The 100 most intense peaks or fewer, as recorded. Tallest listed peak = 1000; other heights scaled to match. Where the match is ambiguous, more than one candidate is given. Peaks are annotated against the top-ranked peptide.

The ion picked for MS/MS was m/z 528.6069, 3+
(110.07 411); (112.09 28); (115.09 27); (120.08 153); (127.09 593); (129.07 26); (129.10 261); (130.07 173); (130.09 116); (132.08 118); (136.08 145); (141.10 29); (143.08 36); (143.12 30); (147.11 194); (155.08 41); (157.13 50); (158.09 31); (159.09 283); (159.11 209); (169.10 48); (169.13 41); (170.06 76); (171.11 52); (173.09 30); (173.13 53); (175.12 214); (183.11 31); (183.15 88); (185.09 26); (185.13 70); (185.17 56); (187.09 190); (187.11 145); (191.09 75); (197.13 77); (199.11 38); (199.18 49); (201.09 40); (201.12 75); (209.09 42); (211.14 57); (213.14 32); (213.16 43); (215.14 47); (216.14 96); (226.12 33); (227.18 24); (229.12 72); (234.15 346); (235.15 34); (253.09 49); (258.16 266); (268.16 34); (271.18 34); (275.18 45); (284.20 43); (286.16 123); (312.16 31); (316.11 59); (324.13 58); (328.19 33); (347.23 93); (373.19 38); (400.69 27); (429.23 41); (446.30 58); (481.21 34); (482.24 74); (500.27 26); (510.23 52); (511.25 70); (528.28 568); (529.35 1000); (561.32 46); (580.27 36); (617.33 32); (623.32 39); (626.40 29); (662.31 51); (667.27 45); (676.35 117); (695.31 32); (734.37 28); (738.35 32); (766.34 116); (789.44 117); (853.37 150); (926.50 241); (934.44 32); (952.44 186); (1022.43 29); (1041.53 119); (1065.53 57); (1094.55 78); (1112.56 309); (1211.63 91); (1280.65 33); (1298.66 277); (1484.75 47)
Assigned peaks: y1 = 147.11 | y2 = 234.15 | b3 = 324.13 | b5 = 510.23 | b6 = 623.32 | b6^2 = 312.16 | b7 = 738.35 | b10 = 1094.55 | y1-H2O = 129.10 | y1-NH3 = 130.09 | y2-H2O = 216.14 | y3-NH3^2 = 173.09 | imm H = 110.07 | imm R-NH3 = 112.09 | y2+i = 235.15
Candidates, best first: {"EHGVSIDTVRQQSK": 0.50}
Precursor neutral mass: 1582.799 Da

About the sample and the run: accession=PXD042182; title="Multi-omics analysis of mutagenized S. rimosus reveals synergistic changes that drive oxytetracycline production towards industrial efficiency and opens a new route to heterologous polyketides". The origin of the sample is Streptomyces rimosus subsp. rimosus. Enzyme used for proteolysis: trypsin. Spectra were acquired on Q Exactive HF. Fragment peaks have been charge-reduced to 1+ wherever their charge could be determined.